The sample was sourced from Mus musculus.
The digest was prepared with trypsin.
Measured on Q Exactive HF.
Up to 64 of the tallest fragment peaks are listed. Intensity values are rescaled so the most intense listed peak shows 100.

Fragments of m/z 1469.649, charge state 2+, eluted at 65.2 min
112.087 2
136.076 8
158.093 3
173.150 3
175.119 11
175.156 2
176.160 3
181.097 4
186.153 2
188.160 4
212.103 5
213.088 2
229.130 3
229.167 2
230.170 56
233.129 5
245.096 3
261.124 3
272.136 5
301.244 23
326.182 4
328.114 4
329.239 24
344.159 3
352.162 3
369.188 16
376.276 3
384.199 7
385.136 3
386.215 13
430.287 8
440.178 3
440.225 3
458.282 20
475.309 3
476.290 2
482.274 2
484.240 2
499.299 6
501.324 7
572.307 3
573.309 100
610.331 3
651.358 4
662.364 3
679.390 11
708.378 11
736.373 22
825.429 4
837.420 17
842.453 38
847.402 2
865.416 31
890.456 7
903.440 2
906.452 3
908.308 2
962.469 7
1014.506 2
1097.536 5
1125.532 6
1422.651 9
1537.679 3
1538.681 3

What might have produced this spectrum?
#1 (+229.16)-VEDYEPYPDDGM(+15.99)GYGDYPMLPNR, probability 90%
#2 (+229.16)-VEDYEPYPDDGMGYGDYPM(+15.99)LPNR, probability 10%
The fragments leave the site open.

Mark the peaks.
| m/z | ion |
|---|---|
| 573.31 | b3 |
| 230.17 | whole tag |
| 865.42 | b5 |
| 329.24 | b1 |
| 301.24 | a1 |
| 736.37 | b4 |
| 458.28 | b2 |
| 837.42 | a5 |
| 369.19 | y3-NH3 |
| 386.22 | y3 |
| 175.12 | y1 |
| 708.38 | a4 |
| 1422.65 | y13-CH4SO |
| 136.08 | immonium Y |
| 430.29 | a2 |
| 890.46 | y7 |
| 962.47 | b6 |
| 1125.53 | b7 |
| 499.30 | y4 |
| 1097.54 | a7 |
| 233.13 | PY-CO internal |
| 212.10 | PN internal |
| 272.14 | y2-NH3 |
| 328.11 | PDD internal |
| 385.14 | PDDG internal |
| 1538.68 | y14-CH4SO 13C |
| 1537.68 | y14-CH4SO |
| 158.09 | y1-NH3 |
| 261.12 | PY internal |
| 482.27 | y4-NH3 |
| 112.09 | immonium R-NH3 |
| 847.40 | b5-H2O |
| 213.09 | PD internal |

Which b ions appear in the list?
b1, b2, b3, b4, b5, b6 and b7.

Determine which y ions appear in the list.
y1, y3, y4 and y7.